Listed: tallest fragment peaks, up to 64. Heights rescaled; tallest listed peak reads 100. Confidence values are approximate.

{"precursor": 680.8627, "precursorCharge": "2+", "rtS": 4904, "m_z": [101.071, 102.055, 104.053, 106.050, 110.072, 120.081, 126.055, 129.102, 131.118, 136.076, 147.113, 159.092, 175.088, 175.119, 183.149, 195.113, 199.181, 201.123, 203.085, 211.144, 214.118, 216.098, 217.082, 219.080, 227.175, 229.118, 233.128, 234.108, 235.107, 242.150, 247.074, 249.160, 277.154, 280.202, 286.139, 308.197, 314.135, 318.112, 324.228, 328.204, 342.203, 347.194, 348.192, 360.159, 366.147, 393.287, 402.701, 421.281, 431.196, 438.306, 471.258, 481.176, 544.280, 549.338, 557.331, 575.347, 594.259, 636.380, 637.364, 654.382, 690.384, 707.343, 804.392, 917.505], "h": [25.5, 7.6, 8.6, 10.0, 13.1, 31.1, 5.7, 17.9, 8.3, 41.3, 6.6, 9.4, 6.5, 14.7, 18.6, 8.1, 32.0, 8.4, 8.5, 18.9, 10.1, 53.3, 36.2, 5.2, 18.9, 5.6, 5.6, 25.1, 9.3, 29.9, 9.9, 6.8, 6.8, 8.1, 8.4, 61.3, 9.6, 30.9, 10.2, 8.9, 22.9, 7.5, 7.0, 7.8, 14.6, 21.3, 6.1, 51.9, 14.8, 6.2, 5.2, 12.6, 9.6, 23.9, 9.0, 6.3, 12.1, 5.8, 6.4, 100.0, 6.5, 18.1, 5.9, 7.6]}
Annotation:
* 101.071 = Q immonium
* 104.053 = M immonium
* 106.050 = y1+
* 136.076 = Y immonium
* 199.181 = a2+
* 216.098 = y2-H2O+
* 217.082 = y2-NH3+
* 227.175 = b2+
* 234.108 = y2+
* 308.197 = int. PPI
* 318.112 = int. DMA
* 324.228 = int. PII
* 342.203 = b3+
* 347.194 = y3+
* 360.159 = int. LDM
* 366.147 = int. MAY
* 421.281 = int. PPII
* 431.196 = int. LDMA
* 471.258 = int. YPPI
* 481.176 = int. DMAY
* 544.280 = b5+
* 549.338 = int. PPIIQ
* 557.331 = y5+
* 654.382 = y6+
* 707.343 = b6+
* 804.392 = b7+
Assignment: LLDMAYPPIIQS - 99%
Precursor error: +0.0 ppm
Explained intensity: 63%
Bonds covered: 8 of 11
Observed mass: 1359.711 Da
Peptide ends: one end was not made by the enzyme
Residues the ladder does not order: M4-A5, P8-I9

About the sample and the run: organism=Drosophila melanogaster. Proteolysis was carried out with trypsin. Fragmentation: HCD; instrument: Q Exactive.